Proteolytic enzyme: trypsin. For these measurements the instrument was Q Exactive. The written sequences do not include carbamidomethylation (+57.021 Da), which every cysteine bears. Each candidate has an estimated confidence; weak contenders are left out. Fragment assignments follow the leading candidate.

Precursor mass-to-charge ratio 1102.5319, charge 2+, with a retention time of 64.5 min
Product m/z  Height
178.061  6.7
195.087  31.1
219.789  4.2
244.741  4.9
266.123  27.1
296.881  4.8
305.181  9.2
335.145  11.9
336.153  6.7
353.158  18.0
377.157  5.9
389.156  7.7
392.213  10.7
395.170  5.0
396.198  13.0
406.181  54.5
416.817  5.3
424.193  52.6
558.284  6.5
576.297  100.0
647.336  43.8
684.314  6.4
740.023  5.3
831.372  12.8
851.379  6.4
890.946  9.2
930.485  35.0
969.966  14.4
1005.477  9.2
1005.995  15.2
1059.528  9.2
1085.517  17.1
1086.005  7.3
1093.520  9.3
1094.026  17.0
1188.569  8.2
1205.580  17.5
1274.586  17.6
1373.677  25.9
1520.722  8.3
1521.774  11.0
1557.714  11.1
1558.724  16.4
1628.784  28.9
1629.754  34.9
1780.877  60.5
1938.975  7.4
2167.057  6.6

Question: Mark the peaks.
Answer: y3 at 305.181, y4 at 392.213, y6 at 576.297, y7 at 647.336, y10 at 930.485, y11 at 1059.528, y12 at 1188.569, y14 at 1373.677, y17 at 1780.877, y17++ at 890.946, y19 at 1938.975, y19++ at 969.966, y20++ at 1005.477, b2 at 195.087, b3 at 266.123, b4 at 353.158, b5 at 424.193, b7 at 684.314, b8 at 831.372, b12 at 1274.586, b15 at 1557.714, b16 at 1628.784, y6-H2O at 558.284, b4-H2O at 335.145, b5-H2O at 406.181, a5 at 396.198, precursor-H2O++ at 1093.520, precursor-NH3++ at 1094.026, b15 isotope at 1558.724

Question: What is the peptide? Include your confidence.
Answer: GHASAPYFGKEEPSVAPSSTGK - very high, 99%

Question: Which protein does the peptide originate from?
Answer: NADH dehydrogenase [ubiquinone] 1 alpha subcomplex assembly factor 2 (NDUFAF2, Q8N183, Homo sapiens), residues 131 to 152.

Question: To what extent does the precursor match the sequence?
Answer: theoretical_mz=1102.5346; error=-2.4 ppm.